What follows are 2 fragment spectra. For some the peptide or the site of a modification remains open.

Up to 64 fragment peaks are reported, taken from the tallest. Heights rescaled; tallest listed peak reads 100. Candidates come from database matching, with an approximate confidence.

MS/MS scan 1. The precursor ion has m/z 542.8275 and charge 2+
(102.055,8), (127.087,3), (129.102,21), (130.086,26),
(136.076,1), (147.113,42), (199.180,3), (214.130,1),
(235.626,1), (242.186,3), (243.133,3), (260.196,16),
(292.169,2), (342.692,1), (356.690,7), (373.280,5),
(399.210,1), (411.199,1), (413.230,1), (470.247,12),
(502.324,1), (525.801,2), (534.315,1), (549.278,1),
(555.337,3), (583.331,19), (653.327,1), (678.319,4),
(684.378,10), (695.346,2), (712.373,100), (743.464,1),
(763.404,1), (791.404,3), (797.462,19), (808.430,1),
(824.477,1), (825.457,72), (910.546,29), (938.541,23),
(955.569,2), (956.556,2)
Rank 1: [+57.0215]-RQGALELIK
Conf.: 80%
Annotation: 712.373: b6, 825.457: b7, 147.113: y1, 910.546: a8, 130.086: y1-NH3, 938.541: b8, 129.102: y1-H2O, 797.462: a7, 583.331: b5, 260.196: y2, 470.247: b4, 684.378: a6, 102.055: imm. E, 356.690: b6^2, 373.280: y3, 555.337: a5, 242.186: y2-H2O, 243.133: internal LE, 292.169: b5^2, 695.346: b6-NH3, 534.315: parent-NH3^2, 235.626: b4^2, 743.464: y7, 214.130: b1, 808.430: b7-NH3, 502.324: y4, 413.230: b7^2, 399.210: b3

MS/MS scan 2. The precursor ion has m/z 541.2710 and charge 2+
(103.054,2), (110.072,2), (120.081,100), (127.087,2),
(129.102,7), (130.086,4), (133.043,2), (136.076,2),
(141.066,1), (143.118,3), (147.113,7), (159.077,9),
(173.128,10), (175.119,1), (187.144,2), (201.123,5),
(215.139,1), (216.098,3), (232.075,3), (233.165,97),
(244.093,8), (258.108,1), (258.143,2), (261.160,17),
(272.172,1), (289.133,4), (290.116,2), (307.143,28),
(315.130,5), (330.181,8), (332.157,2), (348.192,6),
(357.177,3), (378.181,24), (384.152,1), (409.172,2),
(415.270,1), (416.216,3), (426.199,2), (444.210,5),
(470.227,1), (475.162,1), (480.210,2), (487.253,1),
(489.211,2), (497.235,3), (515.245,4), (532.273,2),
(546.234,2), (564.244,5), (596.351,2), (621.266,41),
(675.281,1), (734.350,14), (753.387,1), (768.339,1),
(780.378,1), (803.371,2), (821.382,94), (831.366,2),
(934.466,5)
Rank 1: FISLGE[+57.0215]AC[+57.0215]K
Conf.: 90%
Annotation: 120.081: imm. F, 233.165: a2, 821.382: y7, 621.266: y5, 307.143: y2, 378.181: y3, 261.160: b2, 734.350: y6, 173.128: internal IS-CO, 244.093: internal GE[+57.0215], 330.181: b3-H2O, 129.102: y1-H2O, 147.113: y1, 348.192: b3, 934.466: y8, 315.130: internal GE[+57.0215]A, 444.210: internal SLGE[+57.0215], 201.123: internal IS, 564.244: y4, 289.133: y2-H2O, 130.086: y1-NH3, 232.075: internal AC[+57.0215], 357.177: internal LGE[+57.0215], 216.098: internal GE[+57.0215]-CO, 803.371: y7-H2O, 133.043: imm. C(cam), 546.234: y4-H2O, 290.116: y2-NH3, 258.143: internal SLG, 475.162: internal GE[+57.0215]AC[+57.0215], 258.108: internal E[+57.0215]A

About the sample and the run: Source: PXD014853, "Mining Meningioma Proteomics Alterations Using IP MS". In terms of species, the sample is from Homo sapiens. The sample: material: brain tumor tissue lysate; treatment: immunoprecipitation with anti-ANXA2 antibody; extract: ANXA2 immunoprecipitate, SDS-PAGE separated. Proteins were subjected to digestion with trypsin. Acquired on Q Exactive with HCD.